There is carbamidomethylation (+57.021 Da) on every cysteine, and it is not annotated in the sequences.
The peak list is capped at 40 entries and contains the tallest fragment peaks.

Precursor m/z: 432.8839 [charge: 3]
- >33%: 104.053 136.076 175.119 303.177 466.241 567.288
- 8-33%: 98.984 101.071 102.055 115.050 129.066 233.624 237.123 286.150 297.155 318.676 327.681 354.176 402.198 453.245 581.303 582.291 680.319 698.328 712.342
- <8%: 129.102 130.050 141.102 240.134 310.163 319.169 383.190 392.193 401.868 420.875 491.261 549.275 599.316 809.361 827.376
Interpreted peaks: y1 +R (175.119) | y2 +Q (303.177) | y3 +Y (466.241) | y3^2 (233.624) | y4 +T (567.288) | y5 +M (698.328) | y6 +E (827.376) | b4 (599.316) | y2-NH3 (286.150) | y4-H2O (549.275) | y5-H2O (680.319) | y6-H2O (809.361) | b2-NH3 (354.176) | b3-NH3 (453.245) | b4-H2O (581.303) | b4-NH3 (582.291) | b5-H2O (712.342) | a1 (101.071) | E immonium (102.055) | M immonium (104.053) | Y immonium (136.076)
Suggested sequence: QK(+114.04)VEMTYQR [99%]
Molecular formula: C54H89N17O18S
Precursor mass error: +0.5 ppm
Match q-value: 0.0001
Protein's organism: Mus musculus
Measured neutral mass: 1295.630 Da
Residues whose order the peaks leave open: Q1-V3

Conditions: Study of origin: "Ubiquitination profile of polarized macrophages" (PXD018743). The sample derives from Mus musculus. Experimental condition: material: macrophages; treatment: lipopolysaccharide; extract: K-ε-GG ubiquitin remnant peptide enrichment. For digestion, trypsin was used. The fragmentation method was HCD, and the measurements were made on Q Exactive.